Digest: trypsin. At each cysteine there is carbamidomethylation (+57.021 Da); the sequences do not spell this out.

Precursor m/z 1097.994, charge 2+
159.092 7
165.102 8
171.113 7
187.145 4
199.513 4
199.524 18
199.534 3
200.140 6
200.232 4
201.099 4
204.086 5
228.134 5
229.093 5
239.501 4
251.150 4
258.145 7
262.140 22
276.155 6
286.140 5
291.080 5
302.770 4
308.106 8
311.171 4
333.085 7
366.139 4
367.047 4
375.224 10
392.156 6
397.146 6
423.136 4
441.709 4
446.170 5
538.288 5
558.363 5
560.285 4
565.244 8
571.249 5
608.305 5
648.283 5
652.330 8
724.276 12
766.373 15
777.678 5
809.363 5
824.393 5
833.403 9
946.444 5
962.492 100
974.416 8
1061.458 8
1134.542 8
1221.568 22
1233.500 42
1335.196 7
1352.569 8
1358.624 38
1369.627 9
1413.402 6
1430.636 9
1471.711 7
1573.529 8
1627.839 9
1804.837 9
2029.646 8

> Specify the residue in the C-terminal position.
K, lysine.

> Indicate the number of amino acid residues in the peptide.
It contains 19 residues.

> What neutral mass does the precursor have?
That works out to 2193.973 Da: (m/z − 1.00728) × 2.

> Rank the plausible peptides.
FCDGLMIHSGDPVNNYIDK [very strong, 99%]

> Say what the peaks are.
262.140 y2
375.224 y3
538.288 y4
652.330 y5
766.373 y6
962.492 y8
1134.542 y10
1221.568 y11
1358.624 y12
1471.711 y13
308.106 b2
423.136 b3
724.276 b6
974.416 b8
1061.458 b9
1233.500 b11
171.113 int GL
201.099 int NN-CO
229.093 int NN
251.150 int IH
286.140 int DGL
311.171 int PVN
333.085 int CDG
392.156 int NNY
397.146 int HSGD
446.170 int CDGL

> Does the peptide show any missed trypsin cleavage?
Missed sites: 0.

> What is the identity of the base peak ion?
Identity of m/z 962.492: y8 - the last 8 residues (PVNNYIDK), charge 1+.

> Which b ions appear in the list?
b2, b3, b6, b8, b9 and b11.

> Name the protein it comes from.
40S ribosomal protein S3 (C4Q4Q6), residues 154 to 172.